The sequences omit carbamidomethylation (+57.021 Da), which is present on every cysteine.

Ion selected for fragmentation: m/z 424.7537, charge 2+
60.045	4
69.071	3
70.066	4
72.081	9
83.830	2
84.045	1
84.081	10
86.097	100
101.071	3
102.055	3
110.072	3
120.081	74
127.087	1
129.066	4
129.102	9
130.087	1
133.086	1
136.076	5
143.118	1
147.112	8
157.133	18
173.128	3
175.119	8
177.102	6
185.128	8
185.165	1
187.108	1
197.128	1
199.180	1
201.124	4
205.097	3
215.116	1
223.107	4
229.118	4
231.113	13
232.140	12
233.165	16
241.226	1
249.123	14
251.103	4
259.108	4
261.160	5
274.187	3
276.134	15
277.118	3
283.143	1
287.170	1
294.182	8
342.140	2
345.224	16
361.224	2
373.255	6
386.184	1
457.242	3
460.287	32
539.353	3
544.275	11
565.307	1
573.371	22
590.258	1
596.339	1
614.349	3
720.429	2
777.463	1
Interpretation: AGFLSVVR (confidence 0.99)
Mods: none
Chemical formula: C39H65N11O10
Calculated mass: 847.4916 Da
Share of listed intensity explained: 61%
Bond coverage: 7 of 7
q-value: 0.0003
Measured neutral mass: 847.493 Da
Fragment ions:
60.045  Imm-S
72.081  Imm-V
86.097  Imm-L/I
101.071  a2
120.081  Imm-F
129.066  b2
173.128  int. LS-CO
175.119  y1
177.102  int. GF-CO
187.108  int. SV
201.124  int. LS
205.097  int. GF
233.165  int. FL-CO
261.160  int. FL
274.187  y2
276.134  b3
373.255  y3
460.287  y4
573.371  y5
777.463  y7

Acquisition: In terms of species, the sample is from Arabidopsis thaliana. Sample details: strain: Col-0; material: root; treatment: biotin 150 µM, 1 h; extract: streptavidin pull-down of biotinylated proteins. Digestion was done with trypsin. Source instrument: Q Exactive HF. Charge deconvolution was applied to those fragments whose charge was readable.